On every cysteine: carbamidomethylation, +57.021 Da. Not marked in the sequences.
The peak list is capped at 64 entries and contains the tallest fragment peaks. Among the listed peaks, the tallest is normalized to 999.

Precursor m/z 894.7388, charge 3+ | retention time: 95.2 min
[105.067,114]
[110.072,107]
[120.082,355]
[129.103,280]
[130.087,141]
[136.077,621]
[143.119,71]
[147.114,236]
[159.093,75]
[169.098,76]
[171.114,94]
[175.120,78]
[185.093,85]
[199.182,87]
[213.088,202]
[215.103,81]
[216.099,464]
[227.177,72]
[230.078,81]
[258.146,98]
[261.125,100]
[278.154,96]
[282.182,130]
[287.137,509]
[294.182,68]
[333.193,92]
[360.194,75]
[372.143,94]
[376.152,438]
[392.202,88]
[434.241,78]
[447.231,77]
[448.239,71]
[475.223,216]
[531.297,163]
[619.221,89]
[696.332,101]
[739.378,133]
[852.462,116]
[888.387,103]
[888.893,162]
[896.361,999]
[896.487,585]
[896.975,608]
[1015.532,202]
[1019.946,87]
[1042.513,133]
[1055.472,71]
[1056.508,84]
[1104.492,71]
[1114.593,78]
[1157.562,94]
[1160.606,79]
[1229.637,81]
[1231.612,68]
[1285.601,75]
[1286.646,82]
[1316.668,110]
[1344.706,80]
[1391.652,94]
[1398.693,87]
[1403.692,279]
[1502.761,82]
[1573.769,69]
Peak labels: 110.072 [immonium H], 120.082 [immonium F], 129.103 [y1-H2O], 130.087 [y1-NH3], 136.077 [immonium Y], 147.114 [y1], 159.093 [immonium W], 185.093 [a2], 213.088 [b2], 333.193 [y2], 360.194 [PYV internal], 376.152 [b3], 434.241 [y3], 475.223 [b4], 531.297 [y4], 696.332 [y11(2+)], 888.387 [y15(2+)], 888.893 [y15(2+) isotope], 1042.513 [y8], 1104.492 [y19(2+)], 1391.652 [y11]
Proposed sequence: DPYVVAFDGPDDPDHPHNYPTWK, fairly high
PTMs: none; Molecular formula: C124H164N30O38; Monoisotopic mass: 2681.1823 Da; Share of listed intensity explained: 36%; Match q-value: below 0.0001; Organism: Candida albicans; Neutral mass: 2681.195 Da; Stretches of unproven order: D1-P2, V5-D8, G9-D12, P13-H15, P16-Y19

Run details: The sample derives from Candida albicans. Conditions of this sample: material: isolated mitochondria; extract: FASP trypsin digest. Digestion protease: trypsin. Spectra from LTQ Orbitrap Elite, fragmentation method HCD.